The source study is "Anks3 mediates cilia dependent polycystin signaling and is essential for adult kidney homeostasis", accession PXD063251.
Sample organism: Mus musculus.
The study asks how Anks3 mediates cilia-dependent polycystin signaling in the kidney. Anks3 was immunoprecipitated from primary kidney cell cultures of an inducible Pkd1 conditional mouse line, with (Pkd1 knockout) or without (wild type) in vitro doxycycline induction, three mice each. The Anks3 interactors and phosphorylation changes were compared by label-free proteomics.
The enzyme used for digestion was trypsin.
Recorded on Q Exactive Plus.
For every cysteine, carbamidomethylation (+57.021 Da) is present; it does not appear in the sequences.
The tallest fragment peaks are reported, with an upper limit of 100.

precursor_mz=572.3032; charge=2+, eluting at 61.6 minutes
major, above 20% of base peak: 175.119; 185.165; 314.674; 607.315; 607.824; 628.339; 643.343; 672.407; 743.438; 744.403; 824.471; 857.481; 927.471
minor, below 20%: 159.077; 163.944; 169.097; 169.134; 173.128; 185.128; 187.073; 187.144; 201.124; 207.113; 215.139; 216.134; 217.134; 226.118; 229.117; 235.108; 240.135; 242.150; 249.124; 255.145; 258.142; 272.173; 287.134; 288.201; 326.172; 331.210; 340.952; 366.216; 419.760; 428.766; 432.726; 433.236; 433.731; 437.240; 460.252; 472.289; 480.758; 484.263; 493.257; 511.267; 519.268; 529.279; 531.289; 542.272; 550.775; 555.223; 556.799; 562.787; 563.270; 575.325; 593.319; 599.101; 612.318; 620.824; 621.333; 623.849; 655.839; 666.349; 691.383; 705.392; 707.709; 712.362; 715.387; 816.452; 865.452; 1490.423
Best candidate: GTQLTPEELR
Confidence: 0.99
Elemental formula: C48H82N14O18; Bonds covered: 6 of 9; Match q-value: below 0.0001; Organism: Mus musculus
Matched peaks: 159.08 [b2] | 175.12 [y1] | 287.13 [b3] | 288.20 [y2] | 484.26 [y8-H2O 2+] | 643.34 [y5] | 744.40 [y6] | 857.48 [y7]